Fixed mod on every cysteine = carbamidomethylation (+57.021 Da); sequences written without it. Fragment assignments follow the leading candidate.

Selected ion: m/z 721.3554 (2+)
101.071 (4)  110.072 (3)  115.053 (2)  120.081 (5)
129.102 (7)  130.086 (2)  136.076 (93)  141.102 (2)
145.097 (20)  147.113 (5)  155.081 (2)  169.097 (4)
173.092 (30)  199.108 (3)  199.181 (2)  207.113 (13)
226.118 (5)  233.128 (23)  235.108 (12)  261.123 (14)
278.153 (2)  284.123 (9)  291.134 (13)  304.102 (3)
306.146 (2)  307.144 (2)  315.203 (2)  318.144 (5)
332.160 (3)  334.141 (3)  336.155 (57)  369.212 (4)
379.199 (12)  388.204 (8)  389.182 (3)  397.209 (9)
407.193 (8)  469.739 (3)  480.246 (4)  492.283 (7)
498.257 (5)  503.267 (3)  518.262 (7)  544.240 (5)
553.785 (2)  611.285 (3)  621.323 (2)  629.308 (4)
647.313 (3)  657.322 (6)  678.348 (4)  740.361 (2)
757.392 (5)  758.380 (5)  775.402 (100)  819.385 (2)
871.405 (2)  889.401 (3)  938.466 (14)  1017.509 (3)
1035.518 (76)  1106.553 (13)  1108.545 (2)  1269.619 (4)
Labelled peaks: y_1 at 147.113, y_2 at 278.153, y_3 at 379.199, y_4 at 492.283, y_5 at 621.323, y_6 at 678.348, y_7 at 775.402, y_7(2+) at 388.204, y_8 at 938.466, y_8(2+) at 469.739, y_9 at 1035.518, y_9(2+) at 518.262, y_10 at 1106.553, y_10(2+) at 553.785, y_11 at 1269.619, b_2 at 173.092, b_3 at 336.155, b_4 at 407.193, y_1-H2O at 129.102, y_1-NH3 at 130.086, y_2-NH3 at 261.123, y_7-H2O at 757.392, y_7-NH3 at 758.380, y_9-H2O at 1017.509, b_2-H2O at 155.081, b_3-H2O at 318.144, b_4-H2O at 389.182, a_2 at 145.097, internal AP-CO at 141.102, internal AP at 169.097, internal AY-CO at 207.113, internal AY at 235.108, internal PGE at 284.123, internal AYA at 306.146, internal YAP at 332.160, internal PGEI at 397.209, internal PGEIT at 498.257, internal PYPGE at 544.240, internal PYPGEI at 657.322, Y immonium at 136.076
Matches: {"TAYAPYPGEITMK": "secure, 99%"}
Calculated monoisotopic mass: 1440.6959 Da
Matched intensity: 85%
Neutral mass: 1440.696 Da

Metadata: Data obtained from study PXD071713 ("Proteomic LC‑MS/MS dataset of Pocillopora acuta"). Organism: Pocillopora acuta. Recorded for this sample: material: whole larvae (pool of 10); time: planula larva. The peptides come from proteins digested with trypsin. Recorded with HCD fragmentation (instrument: Q Exactive HF).